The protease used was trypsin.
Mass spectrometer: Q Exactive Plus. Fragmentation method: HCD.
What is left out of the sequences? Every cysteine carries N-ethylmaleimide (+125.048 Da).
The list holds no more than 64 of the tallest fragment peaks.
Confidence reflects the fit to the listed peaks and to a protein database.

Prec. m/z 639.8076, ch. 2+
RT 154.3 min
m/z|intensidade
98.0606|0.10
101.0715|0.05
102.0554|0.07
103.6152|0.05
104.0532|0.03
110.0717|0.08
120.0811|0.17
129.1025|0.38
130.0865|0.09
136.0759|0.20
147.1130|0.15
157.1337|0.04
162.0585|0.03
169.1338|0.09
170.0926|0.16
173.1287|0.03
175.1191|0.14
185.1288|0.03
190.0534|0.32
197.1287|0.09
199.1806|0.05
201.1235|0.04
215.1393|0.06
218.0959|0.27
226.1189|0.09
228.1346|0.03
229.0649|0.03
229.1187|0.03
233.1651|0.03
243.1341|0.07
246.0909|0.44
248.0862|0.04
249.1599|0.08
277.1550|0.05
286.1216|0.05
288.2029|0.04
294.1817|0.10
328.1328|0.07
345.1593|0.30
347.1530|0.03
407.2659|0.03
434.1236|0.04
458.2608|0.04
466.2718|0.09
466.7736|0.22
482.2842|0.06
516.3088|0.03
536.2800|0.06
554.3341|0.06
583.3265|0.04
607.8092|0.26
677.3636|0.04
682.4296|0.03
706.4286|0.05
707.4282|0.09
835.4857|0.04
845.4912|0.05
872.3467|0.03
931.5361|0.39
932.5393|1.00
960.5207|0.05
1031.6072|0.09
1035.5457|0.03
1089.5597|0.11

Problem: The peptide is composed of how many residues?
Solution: 9 amino acid residues.

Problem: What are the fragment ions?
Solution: E immonium (102.0554), M immonium (104.0532), F immonium (120.0811), y1-H2O+ (129.1025), y1-NH3+ (130.0865), Y immonium (136.0759), y1+ (147.1130), a1+ (162.0585), b1+ (190.0534), y2-NH3+ (277.1550), y2+ (294.1817), y3+ (407.2659), b3+ (434.1236), y8-H2O++ (536.2800), y4+ (554.3341), precursor-CH4SO++ (607.8092), y5+ (682.4296), y6+ (845.4912), b6+ (872.3467), y7+ (960.5207), y8+ (1089.5597)

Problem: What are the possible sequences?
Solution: [Acetyl]-M[Oxidation]EDYKFLFK
Match confidence: almost certain, 99%